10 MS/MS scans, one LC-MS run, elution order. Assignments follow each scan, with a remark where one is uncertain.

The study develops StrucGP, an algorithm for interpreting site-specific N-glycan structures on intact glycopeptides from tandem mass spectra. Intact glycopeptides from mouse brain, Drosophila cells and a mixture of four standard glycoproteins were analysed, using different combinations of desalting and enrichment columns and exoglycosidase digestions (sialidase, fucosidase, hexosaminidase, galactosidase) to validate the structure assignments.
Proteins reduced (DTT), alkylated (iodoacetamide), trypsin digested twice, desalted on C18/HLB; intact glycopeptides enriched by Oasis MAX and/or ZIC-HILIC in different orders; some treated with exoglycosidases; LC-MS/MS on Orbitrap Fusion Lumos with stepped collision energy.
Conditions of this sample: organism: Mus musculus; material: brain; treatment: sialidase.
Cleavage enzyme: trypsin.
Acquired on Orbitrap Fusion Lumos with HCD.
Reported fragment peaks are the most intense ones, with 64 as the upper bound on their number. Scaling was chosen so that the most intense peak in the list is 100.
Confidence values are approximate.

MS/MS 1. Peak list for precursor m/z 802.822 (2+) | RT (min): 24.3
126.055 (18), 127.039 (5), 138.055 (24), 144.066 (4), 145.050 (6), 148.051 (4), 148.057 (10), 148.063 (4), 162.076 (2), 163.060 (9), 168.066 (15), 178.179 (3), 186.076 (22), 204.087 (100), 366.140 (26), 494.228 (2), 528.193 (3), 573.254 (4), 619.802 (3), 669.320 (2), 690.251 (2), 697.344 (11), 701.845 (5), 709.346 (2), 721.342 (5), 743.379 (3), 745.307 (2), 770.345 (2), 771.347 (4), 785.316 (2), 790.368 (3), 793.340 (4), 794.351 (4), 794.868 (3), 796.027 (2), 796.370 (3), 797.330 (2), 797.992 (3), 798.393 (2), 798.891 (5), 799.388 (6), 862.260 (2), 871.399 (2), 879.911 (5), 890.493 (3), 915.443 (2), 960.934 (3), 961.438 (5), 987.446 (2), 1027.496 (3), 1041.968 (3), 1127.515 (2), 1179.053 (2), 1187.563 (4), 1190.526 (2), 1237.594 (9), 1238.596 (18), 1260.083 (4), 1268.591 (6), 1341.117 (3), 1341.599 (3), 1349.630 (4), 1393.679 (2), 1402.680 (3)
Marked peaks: none
Interpretation: no peptide assigned

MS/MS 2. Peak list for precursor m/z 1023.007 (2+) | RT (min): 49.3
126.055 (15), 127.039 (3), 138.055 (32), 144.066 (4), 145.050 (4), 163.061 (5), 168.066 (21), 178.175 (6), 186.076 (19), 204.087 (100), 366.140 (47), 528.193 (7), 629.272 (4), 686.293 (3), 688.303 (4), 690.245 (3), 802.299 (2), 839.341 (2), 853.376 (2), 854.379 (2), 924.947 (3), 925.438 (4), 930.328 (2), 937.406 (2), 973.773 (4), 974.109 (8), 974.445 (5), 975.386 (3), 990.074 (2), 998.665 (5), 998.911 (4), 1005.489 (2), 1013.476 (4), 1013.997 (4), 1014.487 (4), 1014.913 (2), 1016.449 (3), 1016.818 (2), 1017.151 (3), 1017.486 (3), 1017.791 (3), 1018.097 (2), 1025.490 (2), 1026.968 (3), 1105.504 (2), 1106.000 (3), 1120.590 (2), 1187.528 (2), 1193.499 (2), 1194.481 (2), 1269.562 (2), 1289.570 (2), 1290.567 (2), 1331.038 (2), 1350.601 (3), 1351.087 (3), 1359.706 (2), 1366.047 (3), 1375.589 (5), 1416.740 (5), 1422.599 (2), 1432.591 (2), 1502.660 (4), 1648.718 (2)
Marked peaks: y11 = 1120.59, y14 = 1359.71, y15 = 1416.74, y20 2+ = 924.95, b7 = 629.27, b8 = 686.29, b10 = 854.38, b11 = 925.44, prec-H2O 2+ = 1014.00, prec-NH3 2+ = 1014.49
Interpretation: PVC[Carbamidomethyl]SGGAGPAAVGNSETLSSVK 60%

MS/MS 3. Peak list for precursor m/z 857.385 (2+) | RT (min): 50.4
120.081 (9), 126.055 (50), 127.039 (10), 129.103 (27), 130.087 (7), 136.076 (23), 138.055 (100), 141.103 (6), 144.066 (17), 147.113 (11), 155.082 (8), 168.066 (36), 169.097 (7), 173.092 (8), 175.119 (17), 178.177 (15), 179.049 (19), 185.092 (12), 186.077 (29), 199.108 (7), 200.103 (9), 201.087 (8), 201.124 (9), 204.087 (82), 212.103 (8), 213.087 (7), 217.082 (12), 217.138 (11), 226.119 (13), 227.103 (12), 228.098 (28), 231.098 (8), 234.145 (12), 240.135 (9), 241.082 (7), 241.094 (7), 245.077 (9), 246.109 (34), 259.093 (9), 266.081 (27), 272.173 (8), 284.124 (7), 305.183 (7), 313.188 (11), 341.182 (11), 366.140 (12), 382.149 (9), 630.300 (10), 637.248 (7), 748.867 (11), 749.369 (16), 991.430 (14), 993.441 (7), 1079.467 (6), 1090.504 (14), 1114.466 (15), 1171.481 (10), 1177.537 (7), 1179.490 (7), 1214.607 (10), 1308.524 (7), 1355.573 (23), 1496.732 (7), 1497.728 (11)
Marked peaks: y1 = 179.05, y2 = 266.08, y10 = 1114.47, y11 = 1171.48, y13 = 1355.57, b3 = 246.11, b3-H2O = 228.10, b4-H2O = 341.18
Interpretation: SGTLPSGPPGHTMEVSC[Carbamidomethyl] 90%
Formula: C70H112N20O26S2
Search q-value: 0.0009
Specificity: one end was not made by the enzyme

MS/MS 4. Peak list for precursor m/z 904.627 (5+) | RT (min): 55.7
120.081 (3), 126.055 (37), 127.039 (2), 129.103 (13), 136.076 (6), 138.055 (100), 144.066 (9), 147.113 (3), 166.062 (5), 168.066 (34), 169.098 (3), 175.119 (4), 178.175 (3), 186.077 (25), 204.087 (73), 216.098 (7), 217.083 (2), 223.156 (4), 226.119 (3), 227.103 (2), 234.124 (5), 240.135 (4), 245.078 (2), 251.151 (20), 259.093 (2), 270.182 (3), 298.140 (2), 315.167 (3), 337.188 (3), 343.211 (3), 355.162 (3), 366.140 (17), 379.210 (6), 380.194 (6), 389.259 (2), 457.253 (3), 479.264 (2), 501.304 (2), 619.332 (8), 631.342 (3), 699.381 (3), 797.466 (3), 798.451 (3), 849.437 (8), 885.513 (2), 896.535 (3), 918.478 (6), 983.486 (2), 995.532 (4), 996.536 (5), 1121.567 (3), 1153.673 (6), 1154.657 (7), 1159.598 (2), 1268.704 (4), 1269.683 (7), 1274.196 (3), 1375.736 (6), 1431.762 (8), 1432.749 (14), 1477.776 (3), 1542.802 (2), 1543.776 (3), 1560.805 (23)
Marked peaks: none
Interpretation: unassigned

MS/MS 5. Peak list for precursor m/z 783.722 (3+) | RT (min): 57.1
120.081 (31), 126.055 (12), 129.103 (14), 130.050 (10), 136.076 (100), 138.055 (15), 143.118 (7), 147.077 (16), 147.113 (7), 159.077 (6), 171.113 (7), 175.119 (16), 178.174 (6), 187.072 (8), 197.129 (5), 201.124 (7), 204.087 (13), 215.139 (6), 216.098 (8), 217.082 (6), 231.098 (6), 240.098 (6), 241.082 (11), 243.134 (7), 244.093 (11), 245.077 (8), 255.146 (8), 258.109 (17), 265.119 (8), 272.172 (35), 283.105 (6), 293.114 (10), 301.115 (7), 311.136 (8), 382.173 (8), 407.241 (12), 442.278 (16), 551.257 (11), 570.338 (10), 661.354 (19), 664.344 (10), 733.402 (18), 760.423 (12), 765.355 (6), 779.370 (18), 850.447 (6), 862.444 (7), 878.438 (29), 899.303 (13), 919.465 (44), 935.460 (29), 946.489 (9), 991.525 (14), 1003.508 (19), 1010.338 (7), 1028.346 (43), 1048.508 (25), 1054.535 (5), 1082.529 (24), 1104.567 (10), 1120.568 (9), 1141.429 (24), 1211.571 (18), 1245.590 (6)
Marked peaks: y1 = 147.11, y6 = 661.35, y7 = 760.42, y9 = 946.49, y10 = 1003.51, y14 2+ = 765.36, b2 = 171.11, b4 = 407.24, b9 = 935.46, b10 = 1082.53, b11 = 1245.59, y1-H2O = 129.10, a2 = 143.12, a10 = 1054.54, internal TGG = 216.10, internal GGE = 244.09, Imm-F = 120.08, Imm-Y = 136.08
Interpretation: AVVHPTNTDFYTGGEVGNTLEK 99%
Formula: C103H157N27O36
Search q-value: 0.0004
Specificity: one end was not made by the enzyme

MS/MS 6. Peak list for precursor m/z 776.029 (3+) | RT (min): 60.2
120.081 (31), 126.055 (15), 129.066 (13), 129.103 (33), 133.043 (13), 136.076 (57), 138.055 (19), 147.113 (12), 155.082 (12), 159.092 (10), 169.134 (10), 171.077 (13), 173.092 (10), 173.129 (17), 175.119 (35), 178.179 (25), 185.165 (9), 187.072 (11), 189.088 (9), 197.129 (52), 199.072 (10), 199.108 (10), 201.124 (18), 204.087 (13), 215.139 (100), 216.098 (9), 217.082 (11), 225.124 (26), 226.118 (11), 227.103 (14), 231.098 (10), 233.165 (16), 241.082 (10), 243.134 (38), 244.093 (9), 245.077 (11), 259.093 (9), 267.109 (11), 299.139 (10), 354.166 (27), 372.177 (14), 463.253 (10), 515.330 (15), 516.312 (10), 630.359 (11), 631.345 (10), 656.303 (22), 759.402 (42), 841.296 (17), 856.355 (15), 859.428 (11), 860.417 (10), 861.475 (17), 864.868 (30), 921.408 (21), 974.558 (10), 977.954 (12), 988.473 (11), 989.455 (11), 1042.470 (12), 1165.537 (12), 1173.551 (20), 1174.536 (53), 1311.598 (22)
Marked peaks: y1 = 175.12, y4 = 515.33, y5 = 630.36, y7 = 859.43, y8 = 988.47, y10 = 1174.54, y11 = 1311.60, y11 2+ = 656.30, y14 2+ = 864.87, y15 2+ = 921.41, y16 2+ = 977.95, y17 2+ = 1042.47, b2 = 243.13, b3 = 372.18, y14-NH3 2+ = 856.36, b2-H2O = 225.12, b3-H2O = 354.17, a2 = 215.14, Imm-C(cam) = 133.04
Interpretation: EIELLC[Carbamidomethyl]QEHGQ[Deamidated]ENDDLVQR 65% / EIELLC[Carbamidomethyl]QEHGQEN[Deamidated]DDLVQR 15% / EIELLC[Carbamidomethyl]QEHGQENDDLVQ[Deamidated]R 15%

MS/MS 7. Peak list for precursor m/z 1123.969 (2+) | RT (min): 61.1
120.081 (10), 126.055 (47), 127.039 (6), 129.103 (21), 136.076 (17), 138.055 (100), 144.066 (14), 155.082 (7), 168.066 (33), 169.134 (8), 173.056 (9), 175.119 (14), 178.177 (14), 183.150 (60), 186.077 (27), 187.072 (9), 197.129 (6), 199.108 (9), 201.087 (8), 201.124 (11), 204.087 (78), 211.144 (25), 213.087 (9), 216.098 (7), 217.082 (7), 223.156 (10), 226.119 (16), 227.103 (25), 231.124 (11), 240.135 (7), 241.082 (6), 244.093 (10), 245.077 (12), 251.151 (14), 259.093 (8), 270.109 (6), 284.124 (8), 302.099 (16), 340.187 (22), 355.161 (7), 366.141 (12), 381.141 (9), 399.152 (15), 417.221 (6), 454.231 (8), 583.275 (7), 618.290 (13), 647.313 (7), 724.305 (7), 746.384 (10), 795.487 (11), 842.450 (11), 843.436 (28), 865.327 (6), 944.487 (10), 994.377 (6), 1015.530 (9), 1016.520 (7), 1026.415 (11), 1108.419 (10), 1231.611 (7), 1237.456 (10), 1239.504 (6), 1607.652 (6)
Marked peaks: y5 = 618.29, y6 = 746.38, b2 = 173.06, b3 = 302.10, b4 = 399.15, b4-H2O = 381.14, Imm-F = 120.08
Interpretation: DGEPIENEEEDDEKHIFSD 80%

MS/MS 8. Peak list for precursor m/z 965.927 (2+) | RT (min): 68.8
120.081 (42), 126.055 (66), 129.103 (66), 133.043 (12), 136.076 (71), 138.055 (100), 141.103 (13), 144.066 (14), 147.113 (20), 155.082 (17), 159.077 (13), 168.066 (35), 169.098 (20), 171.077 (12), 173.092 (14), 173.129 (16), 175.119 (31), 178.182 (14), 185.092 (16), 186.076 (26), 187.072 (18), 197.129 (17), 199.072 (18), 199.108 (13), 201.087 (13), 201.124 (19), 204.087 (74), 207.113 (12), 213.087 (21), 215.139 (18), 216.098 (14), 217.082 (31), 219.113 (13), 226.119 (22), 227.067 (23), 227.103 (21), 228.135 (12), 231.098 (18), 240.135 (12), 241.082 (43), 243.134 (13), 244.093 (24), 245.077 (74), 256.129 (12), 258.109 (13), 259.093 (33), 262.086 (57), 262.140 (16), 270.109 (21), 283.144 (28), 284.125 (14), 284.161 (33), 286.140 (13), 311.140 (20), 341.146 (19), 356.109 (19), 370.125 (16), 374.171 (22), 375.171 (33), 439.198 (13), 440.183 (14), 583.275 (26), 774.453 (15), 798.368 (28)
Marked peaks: none
Interpretation: no peptide assigned

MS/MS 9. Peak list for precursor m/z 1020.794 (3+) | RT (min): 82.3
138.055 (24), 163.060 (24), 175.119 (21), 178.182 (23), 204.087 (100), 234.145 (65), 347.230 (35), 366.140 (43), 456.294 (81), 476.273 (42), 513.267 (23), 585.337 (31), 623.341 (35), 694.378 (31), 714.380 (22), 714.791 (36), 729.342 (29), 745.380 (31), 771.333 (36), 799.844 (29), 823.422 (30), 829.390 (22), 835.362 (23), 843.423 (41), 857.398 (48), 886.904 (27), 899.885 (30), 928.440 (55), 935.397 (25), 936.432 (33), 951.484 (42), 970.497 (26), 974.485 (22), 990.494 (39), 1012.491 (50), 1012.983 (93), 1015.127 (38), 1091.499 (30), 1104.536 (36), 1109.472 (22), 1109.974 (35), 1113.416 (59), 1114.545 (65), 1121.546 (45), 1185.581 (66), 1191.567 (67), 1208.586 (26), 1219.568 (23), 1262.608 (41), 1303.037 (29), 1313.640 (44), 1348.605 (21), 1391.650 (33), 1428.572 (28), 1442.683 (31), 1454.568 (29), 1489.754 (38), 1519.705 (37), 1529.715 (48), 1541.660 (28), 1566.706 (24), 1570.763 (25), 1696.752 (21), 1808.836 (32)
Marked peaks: y1 = 175.12, y4 = 456.29, y5 = 585.34, y6 = 714.38, y7 = 843.42, y8 = 990.49, y9 = 1104.54, y10 = 1191.57, y11 = 1262.61, y12 = 1391.65, y14 = 1519.71, y18 2+ = 974.49, b10 = 1113.42, b13 = 1428.57, b13 2+ = 714.79, b14 = 1541.66, b14 2+ = 771.33, b15 2+ = 799.84, b16 2+ = 835.36, b17 2+ = 899.89, b18 2+ = 935.40, b21 2+ = 1109.47, b24 2+ = 1303.04, b21 2+ 13C = 1109.97
Interpretation: DHGEVGMEEEPFALGAEASNFQ[Deamidated]Q[Deamidated]EPIAR 99%
Formula: C131H194N34O49S
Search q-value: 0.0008

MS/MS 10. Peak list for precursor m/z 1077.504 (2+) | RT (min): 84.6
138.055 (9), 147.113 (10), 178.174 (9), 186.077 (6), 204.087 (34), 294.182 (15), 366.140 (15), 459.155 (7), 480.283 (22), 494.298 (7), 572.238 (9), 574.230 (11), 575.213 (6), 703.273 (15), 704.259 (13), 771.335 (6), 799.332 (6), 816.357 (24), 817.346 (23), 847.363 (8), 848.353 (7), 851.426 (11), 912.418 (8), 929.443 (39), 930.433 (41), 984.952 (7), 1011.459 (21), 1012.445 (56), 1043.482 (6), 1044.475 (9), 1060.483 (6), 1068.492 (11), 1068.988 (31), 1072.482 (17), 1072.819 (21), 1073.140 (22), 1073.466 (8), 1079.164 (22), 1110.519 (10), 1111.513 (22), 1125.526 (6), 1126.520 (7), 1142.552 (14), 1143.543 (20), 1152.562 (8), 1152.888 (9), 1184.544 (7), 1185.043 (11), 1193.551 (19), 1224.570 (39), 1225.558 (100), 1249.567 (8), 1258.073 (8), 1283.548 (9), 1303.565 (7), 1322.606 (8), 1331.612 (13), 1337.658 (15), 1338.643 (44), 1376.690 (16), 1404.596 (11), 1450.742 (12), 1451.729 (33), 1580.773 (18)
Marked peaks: y1 = 147.11, y2 = 294.18, y4 = 494.30, y8 = 1012.45, y9 = 1111.51, y10 = 1225.56, y11 = 1338.64, y12 = 1451.73, y13 = 1580.77, y16 2+ = 984.95, b5 = 574.23, b6 = 703.27, b7 = 816.36, b8 = 929.44, b9 = 1043.48, b10 = 1142.55, b7-NH3 = 799.33, b8-NH3 = 912.42, b10-NH3 = 1125.53, prec-H2O 2+ = 1068.49, prec-NH3 2+ = 1068.99, b10-NH3 13C = 1126.52
Interpretation: GQC[Carbamidomethyl]DLELINVC[Carbamidomethyl]NEN[Deamidated]SLFK 30% / GQC[Carbamidomethyl]DLELIN[Deamidated]VC[Carbamidomethyl]NENSLFK 25% / GQC[Carbamidomethyl]DLELINVC[Carbamidomethyl]N[Deamidated]ENSLFK 25%